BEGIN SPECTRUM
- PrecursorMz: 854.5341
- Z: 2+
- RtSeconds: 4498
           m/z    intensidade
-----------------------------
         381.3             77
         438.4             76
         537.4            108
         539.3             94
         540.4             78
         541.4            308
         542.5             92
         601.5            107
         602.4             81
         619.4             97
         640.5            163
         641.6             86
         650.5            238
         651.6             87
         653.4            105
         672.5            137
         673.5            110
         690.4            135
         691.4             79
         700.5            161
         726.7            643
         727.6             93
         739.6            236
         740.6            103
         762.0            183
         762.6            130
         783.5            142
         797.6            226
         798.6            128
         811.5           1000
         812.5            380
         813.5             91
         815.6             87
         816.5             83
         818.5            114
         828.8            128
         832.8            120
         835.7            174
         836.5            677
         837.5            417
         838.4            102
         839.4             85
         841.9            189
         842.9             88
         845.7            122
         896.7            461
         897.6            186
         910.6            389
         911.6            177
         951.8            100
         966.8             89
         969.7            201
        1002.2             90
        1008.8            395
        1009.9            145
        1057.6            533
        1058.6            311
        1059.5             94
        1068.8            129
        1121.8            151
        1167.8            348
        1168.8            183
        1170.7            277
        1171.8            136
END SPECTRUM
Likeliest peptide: KLSEELGVIVVPIIAK, 90%
Modified residues: none | Monoisotopic mass: 1707.0546 Da | Share of listed intensity explained: 24% | Bond coverage: 6 of 15 | Protein match: Ferrous iron transport protein B (feoB2, Q180B7) | Position in protein: 127-142 | Observed mass: 1707.054 Da | Stretches of unproven order: K1-E5, V8-I9, P12-K16
Peak assignments: y10 at 1008.8, b11 at 1167.8, y5 at 541.4, y7 at 739.6, b9 at 969.7, b11 M+1 at 1168.8, y6 at 640.5, b6 at 700.5, y11 at 1121.8, y10 M+1 at 1009.9, a6 at 672.5, b10 at 1068.8, p-18^2 at 845.7, y9 at 951.8, y5 M+1 at 542.5, y6 M+1 at 641.6

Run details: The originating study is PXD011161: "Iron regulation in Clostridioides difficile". Organism of origin: Clostridioides difficile 050-P50-2011. The enzyme used for digestion was trypsin. Measured on LTQ Orbitrap Elite (CID). Expect fragment mass errors of up to 0.5 m/z.